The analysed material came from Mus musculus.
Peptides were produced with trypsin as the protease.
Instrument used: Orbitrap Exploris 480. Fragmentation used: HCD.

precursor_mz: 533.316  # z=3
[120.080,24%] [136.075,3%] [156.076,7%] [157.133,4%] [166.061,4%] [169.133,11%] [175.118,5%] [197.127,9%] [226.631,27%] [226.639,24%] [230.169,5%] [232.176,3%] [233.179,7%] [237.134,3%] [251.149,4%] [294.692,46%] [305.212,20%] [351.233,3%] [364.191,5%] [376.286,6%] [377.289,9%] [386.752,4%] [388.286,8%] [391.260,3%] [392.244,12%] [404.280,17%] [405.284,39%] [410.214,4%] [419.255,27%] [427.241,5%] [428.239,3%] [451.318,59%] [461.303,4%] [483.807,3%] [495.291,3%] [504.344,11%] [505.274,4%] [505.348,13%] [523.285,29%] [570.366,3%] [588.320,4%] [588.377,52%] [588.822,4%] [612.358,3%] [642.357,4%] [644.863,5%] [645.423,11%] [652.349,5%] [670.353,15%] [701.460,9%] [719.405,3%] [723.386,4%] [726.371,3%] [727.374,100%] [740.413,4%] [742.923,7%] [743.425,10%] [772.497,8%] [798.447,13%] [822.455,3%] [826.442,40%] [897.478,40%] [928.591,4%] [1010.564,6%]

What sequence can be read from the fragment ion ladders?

A precursor at m/z 533.316 with charge 3+ means a neutral mass of 1596.926 Da.

y ladder, starting at 19.018 for water plus a proton, read from the C-terminus:
y1 451.318: +432.300 = K(+304.21)
y2 588.377: +137.059 = H
y3 701.460: +113.083 = L/I
y4 772.497: +71.037 = A
y? 928.591: +156.094 = possibly R, or G + V (order not shown)
Step from the last y ion to MH+: 669.34 = unidentified residues

From the N-terminus, the b series, with one proton (1.007) as its origin:
b1 392.244: +391.237 = S with the terminal +304.21
b2 523.285: +131.041 = M
b3 670.353: +147.068 = F
b4 727.374: +57.021 = G
b5 826.442: +99.068 = V
b6 897.478: +71.036 = A
b7 1010.564: +113.086 = L/I
Gap from the last b ion to MH+ - H2O: 569.36 = possibly H + K(+304.21) (order not shown)

Peptide match [TMTpro]-SMFGVAIHK[TMTpro]; calc. mass 1596.931 Da. The mass differences alone cannot distinguish L from I.

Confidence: secure
What each peak is:
120.080,immonium F
251.149,internal-IH
294.692,y2^2+
305.212,tag ion
351.233,y3^2+
386.752,y4^2+
392.244,b1
451.318,y1
495.291,a2
505.274,b2-H2O
523.285,b2
570.366,y2-H2O
588.377,y2
642.357,a3
652.349,b3-H2O
670.353,b3
701.460,y3
727.374,b4
772.497,y4
798.447,a5
826.442,b5
897.478,b6
928.591,y6
1010.564,b7